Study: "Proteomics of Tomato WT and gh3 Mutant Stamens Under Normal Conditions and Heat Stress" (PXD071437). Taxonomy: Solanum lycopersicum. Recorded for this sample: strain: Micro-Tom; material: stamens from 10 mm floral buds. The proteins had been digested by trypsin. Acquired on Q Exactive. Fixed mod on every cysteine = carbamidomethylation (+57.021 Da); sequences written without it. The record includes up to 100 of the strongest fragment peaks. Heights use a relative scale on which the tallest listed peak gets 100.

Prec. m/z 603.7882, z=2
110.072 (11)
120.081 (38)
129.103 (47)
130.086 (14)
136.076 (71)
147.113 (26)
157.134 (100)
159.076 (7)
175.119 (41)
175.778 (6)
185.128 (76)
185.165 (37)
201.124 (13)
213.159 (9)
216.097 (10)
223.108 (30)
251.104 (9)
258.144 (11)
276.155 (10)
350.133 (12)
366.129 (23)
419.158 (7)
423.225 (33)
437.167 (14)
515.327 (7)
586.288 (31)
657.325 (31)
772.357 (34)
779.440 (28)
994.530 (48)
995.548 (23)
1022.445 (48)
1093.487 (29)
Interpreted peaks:
y1 +K 147.113
y2 +E 276.155
y3 +F 423.225
y4 +Y 586.288
y5 +A 657.325
y6 +D 772.357
y8 +SY 1022.445
y9 +A 1093.487
b2 +LA 185.128
y1-H2O 129.103
y1-NH3 130.086
y2-H2O 258.144
a2 157.134
internal-AS 159.076
internal-SY-CO 223.108
internal-SY 251.104
internal-YDA 350.133
internal-SYD 366.129
internal-ASYD 437.167
imm. F 120.081
imm. Y 136.076
Call: LASYDAYFEK
Match probability: 0.99
Chemical formula: C57H79N11O18 | Mass error: +1.2 ppm | Share of listed intensity explained: 74% | Cleavages seen: 8 of 9 | Protein: CBS domain-containing protein (LOC101251498, A0A3Q7ETL5) | Position in protein: 13-22 | Protein's organism: Solanum lycopersicum | Neutral mass: 1205.562 Da | Order taken from the database: S3-Y4